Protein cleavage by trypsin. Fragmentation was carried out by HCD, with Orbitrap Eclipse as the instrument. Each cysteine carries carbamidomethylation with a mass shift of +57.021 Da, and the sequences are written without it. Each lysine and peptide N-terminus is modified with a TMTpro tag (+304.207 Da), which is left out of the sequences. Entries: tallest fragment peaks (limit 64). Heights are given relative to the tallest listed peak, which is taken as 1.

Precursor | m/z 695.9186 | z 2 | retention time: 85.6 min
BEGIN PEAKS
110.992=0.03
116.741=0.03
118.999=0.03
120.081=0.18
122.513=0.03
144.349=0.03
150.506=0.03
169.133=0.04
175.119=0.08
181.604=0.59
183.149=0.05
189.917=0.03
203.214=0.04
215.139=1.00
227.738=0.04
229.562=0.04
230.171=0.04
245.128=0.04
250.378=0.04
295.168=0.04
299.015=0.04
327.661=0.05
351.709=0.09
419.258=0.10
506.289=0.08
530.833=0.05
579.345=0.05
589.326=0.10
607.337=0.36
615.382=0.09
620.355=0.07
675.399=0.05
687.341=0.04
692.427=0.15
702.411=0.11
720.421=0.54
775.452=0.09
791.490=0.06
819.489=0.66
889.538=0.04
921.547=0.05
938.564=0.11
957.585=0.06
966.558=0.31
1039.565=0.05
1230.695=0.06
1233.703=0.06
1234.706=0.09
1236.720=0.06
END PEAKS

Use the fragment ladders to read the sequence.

Taking the precursor at m/z 695.9186 with its charge of 2+, we get a neutral mass of 1389.823 Da.

b ladder, starting at 1.007 for a proton, read from the N-terminus:
b1 419.258: +418.251 = N with the terminal +304.21
b2 506.289: +87.031 = S
b3 607.337: +101.048 = T
b4 720.421: +113.084 = L/I
b5 819.489: +99.068 = V
b6 966.558: +147.069 = F
Spacing between the final b ion and MH+ minus water: 406.26 = a gap that this step does not resolve

So far the sequence reads NSTLVF[406.26 Da], with masses in place of the unread parts. I and L are not distinguished.

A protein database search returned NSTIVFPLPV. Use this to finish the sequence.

The gap of 406.26 is PLPV, calculated 406.258.
The peptide's calculated mass is 1389.819 Da.

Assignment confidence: 99%
Interpreted peaks:
* 120.081 = Imm-F
* 215.139 = y2
* 245.128 = int(FP)
* 419.258 = b1
* 506.289 = b2
* 579.345 = a3
* 589.326 = b3-18
* 607.337 = b3
* 692.427 = a4
* 702.411 = b4-18
* 720.421 = b4
* 791.490 = a5
* 819.489 = b5
* 938.564 = a6
* 966.558 = b6